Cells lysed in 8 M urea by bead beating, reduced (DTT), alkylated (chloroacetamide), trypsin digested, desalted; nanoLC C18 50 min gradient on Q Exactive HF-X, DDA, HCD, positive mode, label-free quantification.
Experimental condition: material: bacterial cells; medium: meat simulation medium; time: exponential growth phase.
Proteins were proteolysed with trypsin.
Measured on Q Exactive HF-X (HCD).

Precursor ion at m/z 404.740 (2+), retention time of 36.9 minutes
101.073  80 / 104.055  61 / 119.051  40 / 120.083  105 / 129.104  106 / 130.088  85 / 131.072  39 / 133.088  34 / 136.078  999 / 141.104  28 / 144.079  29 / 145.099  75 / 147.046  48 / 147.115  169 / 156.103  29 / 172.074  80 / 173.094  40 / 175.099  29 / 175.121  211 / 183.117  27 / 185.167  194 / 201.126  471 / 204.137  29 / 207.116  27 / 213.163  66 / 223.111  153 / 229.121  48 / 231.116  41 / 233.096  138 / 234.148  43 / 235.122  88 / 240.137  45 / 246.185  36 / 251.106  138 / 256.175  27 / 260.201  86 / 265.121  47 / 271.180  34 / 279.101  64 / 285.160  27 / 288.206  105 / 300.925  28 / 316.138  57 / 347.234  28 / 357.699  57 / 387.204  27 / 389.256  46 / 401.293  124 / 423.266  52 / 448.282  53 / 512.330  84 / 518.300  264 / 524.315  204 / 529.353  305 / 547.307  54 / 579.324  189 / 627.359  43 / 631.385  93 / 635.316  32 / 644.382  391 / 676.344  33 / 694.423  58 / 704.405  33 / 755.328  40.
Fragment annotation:
* 147.115 = y1
* 260.201 = y2
* 423.266 = y3
* 524.315 = y4
* 694.423 = y6
* 172.074 = b2
* 285.160 = b3
* 129.104 = y1-H2O
* 130.088 = y1-NH3
* 144.079 = a2
* 136.078 = immonium Y
Matches:
1. NGITYLK | good
Molecular formula: C37H61N9O11
Intensity explained: 29%
Backbone bonds with an ion: 6 of 6
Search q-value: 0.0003
Protein: Chromosome partition protein Smc (smc, A0A7Z8CXQ5)
Residues: 559-565
Protein's organism: Carnobacterium divergens